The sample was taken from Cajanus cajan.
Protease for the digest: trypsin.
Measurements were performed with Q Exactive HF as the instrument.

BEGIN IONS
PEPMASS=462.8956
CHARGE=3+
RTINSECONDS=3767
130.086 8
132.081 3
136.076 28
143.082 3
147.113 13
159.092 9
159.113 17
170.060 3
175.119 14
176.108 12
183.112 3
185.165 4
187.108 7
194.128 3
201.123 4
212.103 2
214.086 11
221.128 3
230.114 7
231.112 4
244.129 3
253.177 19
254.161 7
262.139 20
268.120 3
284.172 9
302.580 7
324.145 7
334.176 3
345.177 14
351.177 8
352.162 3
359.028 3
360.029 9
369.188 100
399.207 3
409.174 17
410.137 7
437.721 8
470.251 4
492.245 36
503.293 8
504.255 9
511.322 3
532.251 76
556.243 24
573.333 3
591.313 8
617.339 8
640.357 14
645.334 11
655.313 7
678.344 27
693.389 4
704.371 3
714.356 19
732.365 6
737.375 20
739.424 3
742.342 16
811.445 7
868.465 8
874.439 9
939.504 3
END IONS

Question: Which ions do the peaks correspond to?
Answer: y1-NH3 (130.086), immonium Y (136.076), y1 (147.113), internal SV-CO (159.113), internal IS-H2O (183.112), internal SV (187.108), internal IS (201.123), y2-H2O (244.129), b2 (254.161), y2 (262.139), internal SVF (334.176), y3-CH4SO (345.177), b3-H2O (351.177), b3-NH3 (352.162), b3 (369.188), y3 (409.174), internal FM[+15.9949]D (410.137), y4-CH4SO (492.245), a4 (504.255), b4 (532.251), y4 (556.243), y5-CH4SO (591.313), a5 (617.339), b5 (645.334), y5 (655.313), y6-CH4SO (678.344), a6 (704.371), b6-H2O (714.356), b6 (732.365), y6 (742.342)

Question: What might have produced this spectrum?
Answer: RPDYISVFM[+15.9949]DK
Estimated probability: 99%

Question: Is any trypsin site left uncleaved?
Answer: No, none.

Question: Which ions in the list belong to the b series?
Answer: b2, b3, b4, b5 and b6.

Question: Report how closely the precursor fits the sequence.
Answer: Calculation gives m/z 462.8956, hence an error of 0.0 ppm.

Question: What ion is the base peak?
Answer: Ion: b3. m/z: 369.188. Corresponds to the first 3 residues (RPD), charge 1+.